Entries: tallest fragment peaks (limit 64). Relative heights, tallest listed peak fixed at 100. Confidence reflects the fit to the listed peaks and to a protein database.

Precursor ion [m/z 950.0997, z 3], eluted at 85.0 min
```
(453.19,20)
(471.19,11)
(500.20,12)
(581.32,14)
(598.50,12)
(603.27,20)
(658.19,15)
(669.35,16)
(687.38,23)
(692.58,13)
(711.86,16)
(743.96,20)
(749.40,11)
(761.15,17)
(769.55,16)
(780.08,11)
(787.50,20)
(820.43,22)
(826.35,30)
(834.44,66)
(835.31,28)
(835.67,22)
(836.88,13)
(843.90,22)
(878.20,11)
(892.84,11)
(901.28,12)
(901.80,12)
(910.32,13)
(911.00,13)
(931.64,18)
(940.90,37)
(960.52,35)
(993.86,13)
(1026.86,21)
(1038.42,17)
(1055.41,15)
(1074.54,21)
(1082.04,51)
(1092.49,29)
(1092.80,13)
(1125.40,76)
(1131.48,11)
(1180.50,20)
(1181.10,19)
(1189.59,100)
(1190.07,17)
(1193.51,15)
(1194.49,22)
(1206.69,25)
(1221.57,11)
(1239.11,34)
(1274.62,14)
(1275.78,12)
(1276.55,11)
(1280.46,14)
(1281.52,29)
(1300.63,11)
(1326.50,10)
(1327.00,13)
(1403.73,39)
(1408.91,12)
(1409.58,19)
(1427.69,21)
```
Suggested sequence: ATGAAVQSSC[Carbamidomethyl]NDLSPAILGSC[Carbamidomethyl]AHFEER
Probability correct: 90%
Competing matches: none
Backbone bonds with an ion: 11 of 26 | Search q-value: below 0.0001 | Protein: T-complex protein 1 subunit eta (AB1Y20_012104, A0AB34IPZ6) | Measured neutral mass: 2847.277 Da | Stretches of unproven order: A1-A4, C10-N11, P15-L18, G19-R27
Interpreted peaks:
- y9+, 1092.49
- y13++, 743.96
- y14++, 787.50
- y15++, 843.90
- y16++, 901.80
- y18++, 1038.42
- y19++, 1082.04
- y20++, 1125.40
- y21++, 1189.59
- y22++, 1239.11
- y23++, 1274.62
- b6+, 471.19
- y9-H2O+, 1074.54
- y11-H2O+, 1300.63
- b6-H2O+, 453.19
- b7-H2O+, 581.32
- b8-NH3+, 669.35

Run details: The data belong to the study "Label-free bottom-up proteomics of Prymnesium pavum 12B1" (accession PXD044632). The sample analysed here came from Prymnesium parvum. Experimental condition: strain: 12B1; material: lyophilized cell pellet; extract: tryptic peptides (urea/SDS lysate). The proteins had been digested by trypsin. Acquisition details: instrument Orbitrap Fusion, fragmentation CID. MS2 resolution: low (0.5 m/z tolerance).